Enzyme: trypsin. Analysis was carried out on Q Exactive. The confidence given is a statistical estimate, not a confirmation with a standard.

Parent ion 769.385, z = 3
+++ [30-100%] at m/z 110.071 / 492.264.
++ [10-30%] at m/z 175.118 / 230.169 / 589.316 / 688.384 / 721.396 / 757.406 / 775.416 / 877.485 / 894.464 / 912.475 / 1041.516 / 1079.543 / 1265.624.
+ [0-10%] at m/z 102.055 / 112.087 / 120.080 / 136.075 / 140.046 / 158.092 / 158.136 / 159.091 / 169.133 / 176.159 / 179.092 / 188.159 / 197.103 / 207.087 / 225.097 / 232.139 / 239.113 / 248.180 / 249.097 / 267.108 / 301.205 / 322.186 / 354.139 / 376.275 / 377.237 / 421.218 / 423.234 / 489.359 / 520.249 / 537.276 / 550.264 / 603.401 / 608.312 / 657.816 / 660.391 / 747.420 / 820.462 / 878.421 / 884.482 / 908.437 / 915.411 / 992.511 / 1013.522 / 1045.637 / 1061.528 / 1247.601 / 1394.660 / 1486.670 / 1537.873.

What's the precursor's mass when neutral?
2305.133 Da = 3 × (m/z − 1.00728).

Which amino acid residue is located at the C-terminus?
R = arginine.

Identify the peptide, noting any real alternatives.
[+229.1629]-FDPVSHEWSDGVLANTFR
Probability correct: 99%

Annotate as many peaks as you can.
mz,ion
102.06,Imm-E
110.07,Imm-H
112.09,Imm-R-NH3
120.08,Imm-F
158.09,y(1)-NH3+
159.09,Imm-W
175.12,y(1)+
197.10,int. SH-CO
207.09,int. SH-H2O
225.10,int. SH
230.17,intact tag
239.11,int. HE-CO
249.10,int. HE-H2O
267.11,int. HE
322.19,y(2)+
354.14,int. SHE
377.24,b(1)+
421.22,int. PVSH
423.23,y(3)+
492.26,b(2)+
520.25,y(4)-NH3+
537.28,y(4)+
589.32,b(3)+
608.31,y(5)+
657.82,b(9)++
660.39,a(4)+
688.38,b(4)+
721.40,y(6)+
747.42,a(5)+
757.41,b(5)-H2O+
775.42,b(5)+
820.46,y(7)+
877.49,y(8)+
884.48,a(6)+
894.46,b(6)-H2O+
912.48,b(6)+
992.51,y(9)+
1013.52,a(7)+
1041.52,b(7)+
1061.53,y(10)-H2O+
1079.54,y(10)+
1247.60,y(11)-H2O+
1265.62,y(11)+
1394.66,y(12)+
1486.67,b(11)+

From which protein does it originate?
Dynein heavy chain (NEMVEDRAFT_v1g79732, A7RG12), residues 1674 to 1691.

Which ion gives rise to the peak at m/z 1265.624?
m/z 1265.624 is identified as y(11)+, representing the last 11 residues (WSDGVLANTFR), charge 1+.

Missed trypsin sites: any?
Zero.

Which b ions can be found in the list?
b1, b2, b3, b4, b5, b6, b7, b9 and b11.